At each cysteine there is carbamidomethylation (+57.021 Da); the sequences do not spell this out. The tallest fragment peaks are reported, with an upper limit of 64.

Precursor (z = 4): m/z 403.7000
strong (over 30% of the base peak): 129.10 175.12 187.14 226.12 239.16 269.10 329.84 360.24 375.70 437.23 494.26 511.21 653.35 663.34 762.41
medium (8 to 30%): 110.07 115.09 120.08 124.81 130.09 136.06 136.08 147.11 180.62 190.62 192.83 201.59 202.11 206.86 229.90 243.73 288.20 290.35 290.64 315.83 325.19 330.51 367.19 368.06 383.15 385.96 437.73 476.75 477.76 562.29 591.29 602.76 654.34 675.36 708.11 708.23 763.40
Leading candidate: MHNQIPQVTSDGKR picked at isotope +1
ID confidence: uncertain, 55%
Other contenders: MHNQIPQ[Deamidated]VTSDGKR, outside chance, 20%; MHNQ[Deamidated]IPQVTSDGKR, outside chance, 10%
Protein's organism: Homo sapiens
Neutral mass: 1610.771 Da (M+1 peak)
Assigned peaks under the best match: 175.12 -> y1; 360.24 -> y3; 180.62 -> y3 2+; 562.29 -> y5; 663.34 -> y6; 762.41 -> y7; 494.26 -> y9 2+; 329.84 -> y9 3+; 269.10 -> b2; 383.15 -> b3; 511.21 -> b4; 437.23 -> y8-NH3 2+; 226.12 -> internal PQ; 325.19 -> internal PQV; 110.07 -> immonium H

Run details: Taxonomy: Homo sapiens. Proteins were subjected to digestion with trypsin. Precursor fragmentation: HCD.